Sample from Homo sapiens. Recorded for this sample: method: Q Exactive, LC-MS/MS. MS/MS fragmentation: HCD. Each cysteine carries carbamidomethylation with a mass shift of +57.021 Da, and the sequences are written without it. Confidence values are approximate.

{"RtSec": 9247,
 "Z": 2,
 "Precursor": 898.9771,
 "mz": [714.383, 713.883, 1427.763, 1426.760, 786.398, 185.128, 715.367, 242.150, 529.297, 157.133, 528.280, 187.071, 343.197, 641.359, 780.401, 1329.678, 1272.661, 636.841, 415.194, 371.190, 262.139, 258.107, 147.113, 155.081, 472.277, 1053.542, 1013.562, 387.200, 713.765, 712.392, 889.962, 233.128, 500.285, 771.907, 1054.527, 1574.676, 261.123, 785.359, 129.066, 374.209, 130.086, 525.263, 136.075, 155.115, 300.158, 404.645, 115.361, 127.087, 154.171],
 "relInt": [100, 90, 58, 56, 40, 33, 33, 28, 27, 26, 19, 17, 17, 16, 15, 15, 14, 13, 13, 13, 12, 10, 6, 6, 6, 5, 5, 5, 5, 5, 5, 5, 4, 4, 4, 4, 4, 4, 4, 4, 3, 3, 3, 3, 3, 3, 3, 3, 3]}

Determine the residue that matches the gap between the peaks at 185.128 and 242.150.
The interval measures 57.022 and matches glycine (G), residue mass 57.021.

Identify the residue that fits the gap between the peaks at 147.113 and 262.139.
Between the peaks lies a gap of 115.026, matching aspartate (D), for which the residue mass is 115.027.

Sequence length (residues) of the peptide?
Number of residues: 18.

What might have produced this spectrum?
#1 ALGEPGPYLLAGEGPLDK 0.99

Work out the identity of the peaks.
PG-CO internal at 127.087; AG internal at 129.066; y1-NH3+ at 130.086; Y immonium at 136.075; y1+ at 147.113; PG internal at 155.081; a2+ at 157.133; b2+ at 185.128; GE internal at 187.071; PY-CO internal at 233.128; b3+ at 242.150; AGE internal at 258.107; PY internal at 261.123; y2+ at 262.139; a4+ at 343.197; b4+ at 371.190; PYL internal at 374.209; PGPY internal at 415.194; y4+ at 472.277; b6+ at 525.263; PGPYL internal at 528.280; y5+ at 529.297; y12++ at 636.841; y14++ at 713.883; y14++ isotope at 714.383; y7+ at 715.367; y8+ at 786.398; prec-H2O++ at 889.962; y14+ at 1426.760; y14+ isotope at 1427.763

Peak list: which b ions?
b2, b3, b4 and b6.

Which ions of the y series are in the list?
y1, y2, y4, y5, y7, y8, y12 and y14.

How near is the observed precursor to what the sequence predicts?
The calculated m/z is 898.9751, so the error is +2.2 ppm.